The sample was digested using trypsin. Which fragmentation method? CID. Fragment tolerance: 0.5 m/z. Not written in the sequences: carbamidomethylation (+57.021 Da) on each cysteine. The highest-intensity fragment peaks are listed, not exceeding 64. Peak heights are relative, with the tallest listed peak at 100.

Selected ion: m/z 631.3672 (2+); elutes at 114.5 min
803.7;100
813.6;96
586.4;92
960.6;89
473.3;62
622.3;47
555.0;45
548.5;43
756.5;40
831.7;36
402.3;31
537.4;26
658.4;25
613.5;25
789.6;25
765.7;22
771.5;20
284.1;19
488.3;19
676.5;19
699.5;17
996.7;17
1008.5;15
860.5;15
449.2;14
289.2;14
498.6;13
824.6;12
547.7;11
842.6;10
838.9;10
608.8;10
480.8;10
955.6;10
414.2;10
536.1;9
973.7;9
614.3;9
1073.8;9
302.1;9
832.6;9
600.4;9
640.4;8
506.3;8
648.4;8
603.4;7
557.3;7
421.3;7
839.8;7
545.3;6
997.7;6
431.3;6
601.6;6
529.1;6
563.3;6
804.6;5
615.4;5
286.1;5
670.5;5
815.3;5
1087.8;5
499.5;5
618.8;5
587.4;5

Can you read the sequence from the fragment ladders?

Precursor m/z 631.3672 at 2+ works out to 1260.720 Da neutral mass.

y series (read from the C-terminus; start 19.018, water plus a proton):
y2 289.2: +270.2 = possibly N + R
y3 402.3: +113.1 = L/I
y4 473.3: +71.0 = A
y5 586.4: +113.1 = L/I
y6 699.5: +113.1 = L/I
y7 756.5: +57.0 = G
y8 813.6: +57.1 = G
y9 960.6: +147.0 = F
y10 1073.8: +113.2 = L/I
Between the last y ion and the whole peptide (MH+): 187.9 = possibly G + M, or S + T

The b series goes from the N-terminus, and its starting value is a proton (1.007):
b ion 302.1: +301.1 = possibly D + W
b ion 449.2: +147.1 = F
b ion 506.3: +57.1 = G
b ion 563.3: +57.0 = G
b ion 676.5: +113.2 = L/I
b ion 789.6: +113.1 = L/I
b ion 860.5: +70.9 = A
b ion 973.7: +113.2 = L/I
b ion 1087.8: +114.1 = N
The gap from the last b ion to the whole peptide (MH+, less water) is 155.9, which corresponds to R

What the steps support is [187.9 Da]LFGGLLALNR; they leave the rest open. L stands for leucine or isoleucine, which have the same mass.

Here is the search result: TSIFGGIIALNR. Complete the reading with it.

The gap of 187.9 is TS, calculated 188.080.
The whole peptide comes to 1260.719 Da, against 1260.720 measured.

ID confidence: 99%
Fragment ions: b3-H2O (284.1), y2 (289.2), b3 (302.1), y3 (402.3), a4 (421.3), b4-H2O (431.3), b4 (449.2), y4 (473.3), y9++ (480.8), b5-H2O (488.3), b5 (506.3), y10++ (537.4), b6-H2O (545.3), b6 (563.3), y5 (586.4), y5 M+1 (587.4), precursor-H2O++ (622.3), a7 (648.4), b7-H2O (658.4), b7 (676.5), y6 (699.5), y7 (756.5), b8-H2O (771.5), b8 (789.6), y8 (813.6), b9-H2O (842.6), b9 (860.5), b10-H2O (955.6), y9 (960.6), b10 (973.7), y10 (1073.8), b11 (1087.8)